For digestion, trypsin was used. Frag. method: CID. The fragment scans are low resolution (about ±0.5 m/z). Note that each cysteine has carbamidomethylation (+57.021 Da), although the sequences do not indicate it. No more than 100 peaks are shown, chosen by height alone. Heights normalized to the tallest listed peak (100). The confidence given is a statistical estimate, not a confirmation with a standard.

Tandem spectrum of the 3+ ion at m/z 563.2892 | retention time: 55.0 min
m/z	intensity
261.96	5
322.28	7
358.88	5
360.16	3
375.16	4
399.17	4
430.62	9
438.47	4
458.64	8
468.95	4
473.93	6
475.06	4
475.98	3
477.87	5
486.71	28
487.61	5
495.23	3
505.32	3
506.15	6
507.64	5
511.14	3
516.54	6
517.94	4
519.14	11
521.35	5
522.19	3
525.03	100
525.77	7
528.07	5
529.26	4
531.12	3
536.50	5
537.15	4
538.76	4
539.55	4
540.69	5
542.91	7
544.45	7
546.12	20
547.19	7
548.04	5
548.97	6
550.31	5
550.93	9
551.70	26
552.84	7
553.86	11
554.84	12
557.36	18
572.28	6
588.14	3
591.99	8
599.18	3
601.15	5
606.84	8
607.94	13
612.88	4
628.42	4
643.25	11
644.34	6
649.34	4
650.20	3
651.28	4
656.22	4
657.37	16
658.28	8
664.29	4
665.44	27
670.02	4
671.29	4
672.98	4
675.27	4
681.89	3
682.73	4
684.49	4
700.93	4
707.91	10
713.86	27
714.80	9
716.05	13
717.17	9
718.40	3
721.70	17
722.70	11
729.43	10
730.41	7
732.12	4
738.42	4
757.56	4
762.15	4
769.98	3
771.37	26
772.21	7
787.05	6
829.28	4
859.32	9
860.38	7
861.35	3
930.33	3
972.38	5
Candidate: N[+0.9840]DKDIELSEHFLVK 0.98
Modified residues: deamidation on N1 | Molecular formula: C75H118N18O26 | Theoretical neutral mass: 1686.8465 Da | Error: -0.4 ppm | Explained intensity: 42% | Backbone bonds with an ion: 11 of 13 | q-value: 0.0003 | Neutral mass: 1686.846 Da | Order not fixed by the main ion series: K3-D4, F11-L12
Ion assignments: y7²⁺ at 430.62, b8²⁺ at 458.64, y8²⁺ or y12³⁺ at 486.71, y4 at 506.15, y13³⁺ at 525.03, y9²⁺ at 551.70, parent-H2O³⁺ at 557.36, b10²⁺ at 591.99, y10²⁺ at 607.94, y5 at 643.25, y11²⁺ or b11²⁺ at 665.44, b6 at 716.05, b12²⁺ at 721.70, y12²⁺ at 729.43, b13²⁺ at 771.37, b7 at 829.28, y7 at 859.32, y8 at 972.38